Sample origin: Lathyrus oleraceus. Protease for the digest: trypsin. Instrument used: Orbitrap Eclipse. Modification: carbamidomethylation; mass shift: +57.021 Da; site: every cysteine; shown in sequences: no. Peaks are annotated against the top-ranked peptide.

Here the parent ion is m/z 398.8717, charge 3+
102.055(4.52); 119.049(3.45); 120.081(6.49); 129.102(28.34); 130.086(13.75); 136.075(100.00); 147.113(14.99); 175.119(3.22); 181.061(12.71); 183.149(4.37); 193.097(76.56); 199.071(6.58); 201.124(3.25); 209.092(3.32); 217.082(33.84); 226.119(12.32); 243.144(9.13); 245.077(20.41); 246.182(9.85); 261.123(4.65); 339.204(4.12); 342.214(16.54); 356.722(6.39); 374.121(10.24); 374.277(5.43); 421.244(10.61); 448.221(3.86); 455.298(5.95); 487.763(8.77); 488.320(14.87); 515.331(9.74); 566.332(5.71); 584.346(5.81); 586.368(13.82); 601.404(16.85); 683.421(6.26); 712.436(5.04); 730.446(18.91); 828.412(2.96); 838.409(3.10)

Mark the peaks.
147.113 = y1 +K, 246.182 = y2 +V, 374.277 = y3 +K, 488.320 = y4 +N, 601.404 = y5 +L, 730.446 = y6 +E, 487.763 = y8²⁺ +DE, 129.102 = y1-H2O, 130.086 = y1-NH3, 712.436 = y6-H2O, 356.722 = y6-H2O²⁺, 421.244 = y7-H2O²⁺, 193.097 = a2, 217.082 = internal DE-CO, 243.144 = internal NK, 245.077 = internal DE, 342.214 = internal NKV, 374.121 = internal DEE, 455.298 = internal LNKV, 102.055 = Imm-E, 136.075 = Imm-Y

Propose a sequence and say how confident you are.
{"GYDEELNKVK": "confident, 99%"}

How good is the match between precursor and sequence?
The calculated value is m/z 398.8715, and the resulting error is +0.4 ppm.